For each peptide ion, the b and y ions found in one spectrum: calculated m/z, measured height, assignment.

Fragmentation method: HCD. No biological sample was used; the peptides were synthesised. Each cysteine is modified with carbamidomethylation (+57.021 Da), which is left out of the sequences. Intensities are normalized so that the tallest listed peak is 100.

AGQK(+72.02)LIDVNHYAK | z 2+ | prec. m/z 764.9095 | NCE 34
129.0659 ... 73 b2
147.1128 ... 100 y1
218.1499 ... 28 y2
257.1244 ... 41 b3
381.2133 ... 22 y3
457.2405 ... 43 b4
518.2722 ... 27 y4
570.3246 ... 22 b5
632.3151 ... 18 y5
731.3835 ... 19 y6
846.4105 ... 26 y7
959.4945 ... 62 y8
1072.5786 ... 38 y9

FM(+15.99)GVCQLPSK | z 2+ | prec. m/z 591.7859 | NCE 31
147.1128 ... 100 y1
234.1448 ... 9 y2
295.1111 ... 26 b2
331.1976 ... 51 y3
352.1326 ... 11 b3
366.6891 ... 16 y6(2+)
444.2816 ... 18 y4
444.7340 ... 2 y8(2+)
451.2010 ... 21 b4
572.3402 ... 6 y5
611.2316 ... 12 b5
888.4608 ... 6 y8
1036.4591 ... 4 b9

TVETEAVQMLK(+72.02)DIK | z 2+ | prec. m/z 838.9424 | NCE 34
147.1128 ... 45 y1
201.1234 ... 100 b2
260.1969 ... 33 y2
330.1660 ... 35 b3
375.2238 ... 37 y3
431.2137 ... 9 b4
474.2652 ... 4 y7(2+)
575.3399 ... 63 y4
631.2933 ... 9 b6
688.4240 ... 44 y5
709.3476 ... 7 b12(2+)
730.3618 ... 5 b7
819.4645 ... 52 y6
858.4203 ... 10 b8
947.5230 ... 69 y7
1046.5914 ... 54 y8
1117.6285 ... 66 y9
1246.6711 ... 29 y10
1347.7189 ... 36 y11
1476.7615 ... 25 y12

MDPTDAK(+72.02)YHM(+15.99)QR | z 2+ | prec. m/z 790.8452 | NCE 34
175.1190 ... 27 y1
247.0747 ... 18 b2
303.1775 ... 23 y2
344.1275 ... 4 b3
450.2129 ... 22 y3
475.7293 ... 5 y6(2+)
511.2478 ... 15 y7(2+)
560.2021 ... 3 b5
568.7613 ... 12 y8(2+)
587.2719 ... 44 y4
619.2852 ... 20 y9(2+)
631.2392 ... 8 b6
667.8115 ... 100 y10(2+)
725.3250 ... 11 y11(2+)
750.3351 ... 55 y5
831.3553 ... 4 b7
950.4512 ... 30 y6
1021.4884 ... 29 y7
1136.5153 ... 29 y8
1237.5630 ... 17 y9
1334.6157 ... 14 y10

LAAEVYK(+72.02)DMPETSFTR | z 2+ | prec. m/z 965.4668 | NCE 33
175.1190 ... 57 y1
185.1284 ... 46 b2
256.1656 ... 24 b3
276.1666 ... 6 y2
385.2082 ... 32 b4
423.2350 ... 8 y3
484.2766 ... 7 b5
510.2671 ... 13 y4
611.3148 ... 24 y5
647.3399 ... 4 b6
740.3574 ... 5 y6
837.4101 ... 100 y7
968.4506 ... 99 y8
1083.4775 ... 77 y9
1283.5936 ... 60 y10
1446.6570 ... 97 y11
1545.7253 ... 34 y12
1674.7679 ... 5 y13
1745.8051 ... 5 y14

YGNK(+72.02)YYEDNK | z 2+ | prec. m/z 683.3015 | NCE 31
147.1128 ... 53 y1
221.0921 ... 83 b2
261.1557 ... 99 y2
335.1350 ... 35 b3
376.1827 ... 93 y3
416.1796 ... 3 y6(2+)
505.2253 ... 58 y4
516.2377 ... 9 y7(2+)
535.2511 ... 39 b4
573.2591 ... 10 y8(2+)
601.7698 ... 2 y9(2+)
668.2886 ... 88 y5
698.3144 ... 15 b5
831.3519 ... 100 y6
861.3777 ... 8 b6
1031.4680 ... 14 y7
1105.4473 ... 6 b8
1145.5110 ... 16 y8
1202.5323 ... 37 y9

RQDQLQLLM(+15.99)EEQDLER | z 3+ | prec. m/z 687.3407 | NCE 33
175.1190 ... 45 y1
264.6299 ... 4 b4(2+)
285.1670 ... 4 b2
304.1616 ... 10 y2
321.1719 ... 16 b5(2+)
385.2012 ... 23 b6(2+)
400.1939 ... 24 b3
417.2456 ... 27 y3
441.7432 ... 17 b7(2+)
528.2525 ... 74 b4
532.2725 ... 21 y4
589.7715 ... 4 y9(2+)
641.3365 ... 44 b5
660.3311 ... 37 y5
769.3951 ... 100 b6
789.3737 ... 41 y6
882.4792 ... 78 b7
918.4163 ... 75 y7
995.5632 ... 31 b8
1065.4517 ... 50 y8
1142.5986 ... 5 b9
1178.5358 ... 15 y9
1291.6199 ... 5 y10

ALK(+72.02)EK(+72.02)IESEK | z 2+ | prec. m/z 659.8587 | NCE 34
147.1128 ... 24 y1
185.1284 ... 19 b2
276.1554 ... 8 y2
363.1874 ... 37 y3
385.2445 ... 32 b3
492.2300 ... 39 y4
514.2871 ... 5 b4
567.7981 ... 35 y8(2+)
605.3141 ... 34 y5
624.3401 ... 7 y9(2+)
714.4033 ... 4 b5
805.4302 ... 59 y6
827.4873 ... 1 b6
934.4728 ... 100 y7
1134.5889 ... 80 y8
1247.6730 ... 1 y9

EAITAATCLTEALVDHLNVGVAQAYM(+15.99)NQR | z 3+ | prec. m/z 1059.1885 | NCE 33
175.1190 ... 16 y1
201.0870 ... 100 b2
303.1775 ... 5 y2
314.1711 ... 21 b3
415.2187 ... 20 b4
417.2205 ... 10 y3
486.2558 ... 12 b5
499.2296 ... 2 y8(2+)
557.2930 ... 10 b6
564.2559 ... 6 y4
658.3406 ... 3 b7
727.3192 ... 13 y5
798.3563 ... 17 y6
808.9017 ... 6 y14(2+)
866.4152 ... 4 y15(2+)
915.9494 ... 5 y16(2+)
926.4149 ... 15 y7
972.4915 ... 5 y17(2+)
997.4520 ... 34 y8
1008.0100 ... 8 y18(2+)
1072.5312 ... 10 y19(2+)
1096.5204 ... 8 y9
1123.0552 ... 13 y20(2+)
1153.5419 ... 48 y10
1179.5972 ... 9 y21(2+)
1252.6102 ... 17 y11
1306.6549 ... 19 b25(2+)
1366.6532 ... 33 y12
1380.1726 ... 3 b26(2+)
1479.7373 ... 18 y13
1616.7961 ... 12 y14
1731.8231 ... 13 y15
1830.8916 ... 7 y16
1943.9756 ... 4 y17

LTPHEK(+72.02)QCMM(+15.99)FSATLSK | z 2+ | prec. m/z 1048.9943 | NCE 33
147.1128 ... 41 y1
215.1390 ... 12 b2
234.1448 ... 100 y2
347.2289 ... 63 y3
448.2766 ... 61 y4
449.2507 ... 13 b4
519.3137 ... 22 y5
606.3457 ... 36 y6
753.4141 ... 22 y7
778.4094 ... 13 b6

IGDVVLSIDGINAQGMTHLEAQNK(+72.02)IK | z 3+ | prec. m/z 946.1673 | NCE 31
147.1128 ... 27 y1
171.1128 ... 12 b2
260.1969 ... 25 y2
385.2082 ... 100 b4
460.3130 ... 23 y3
484.2766 ... 19 b5
574.3559 ... 28 y4
597.3607 ... 9 b6
627.3461 ... 9 y10(2+)
773.4516 ... 22 y6
820.9249 ... 26 y14(2+)
877.9464 ... 31 y15(2+)
1020.5126 ... 48 y18(2+)
1077.0546 ... 51 y19(2+)
1120.5706 ... 56 y20(2+)
1177.1127 ... 8 y21(2+)
1640.8424 ... 15 y14